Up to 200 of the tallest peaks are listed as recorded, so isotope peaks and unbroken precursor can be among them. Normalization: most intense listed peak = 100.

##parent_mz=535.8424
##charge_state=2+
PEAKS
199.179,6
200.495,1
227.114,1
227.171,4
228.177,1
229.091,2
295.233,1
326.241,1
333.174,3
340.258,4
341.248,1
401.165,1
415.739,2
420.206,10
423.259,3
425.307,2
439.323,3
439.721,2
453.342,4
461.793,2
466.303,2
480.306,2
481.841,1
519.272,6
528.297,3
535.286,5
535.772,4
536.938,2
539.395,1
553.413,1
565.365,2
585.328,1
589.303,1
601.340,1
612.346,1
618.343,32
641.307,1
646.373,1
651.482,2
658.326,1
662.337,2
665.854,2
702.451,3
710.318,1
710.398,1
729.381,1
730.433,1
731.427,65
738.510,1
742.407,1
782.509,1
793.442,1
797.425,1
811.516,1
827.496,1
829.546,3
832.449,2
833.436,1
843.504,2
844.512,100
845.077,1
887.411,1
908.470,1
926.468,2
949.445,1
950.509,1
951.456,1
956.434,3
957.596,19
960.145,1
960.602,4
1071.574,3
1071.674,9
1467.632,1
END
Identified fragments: 333.174 = y3 +ADK | 420.206 = y4 +S | 519.272 = y5 +V | 618.343 = y6 +V | 731.427 = y7 +L | 844.512 = y8 +I | 957.596 = y9 +L | 227.171 = b2 +IL | 340.258 = b3 +I | 453.342 = b4 +L | 651.482 = b6 +VV | 738.510 = b7 +S | 199.179 = a2 | 326.241 = internal-ILV | 439.323 = internal-LILV | 228.177 = b2 13C
Likeliest peptide: ILILVVSADK [99%]
Theoretical neutral mass: 1069.6747 Da; Precursor error: -4.2 ppm; Cleavages seen: 7 of 9; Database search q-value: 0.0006; From protein: Diphosphomevalonate decarboxylase (Mvd, Q99JF5); Residues: 198-207

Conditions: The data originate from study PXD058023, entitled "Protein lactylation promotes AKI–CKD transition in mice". The biological material was derived from Mus musculus. Experimental condition: material: kidney. Digestion: trypsin. Instrument = timsTOF Pro. These are deconvoluted peaks, so an ion of higher charge, the precursor included, can appear at its 1+ m/z.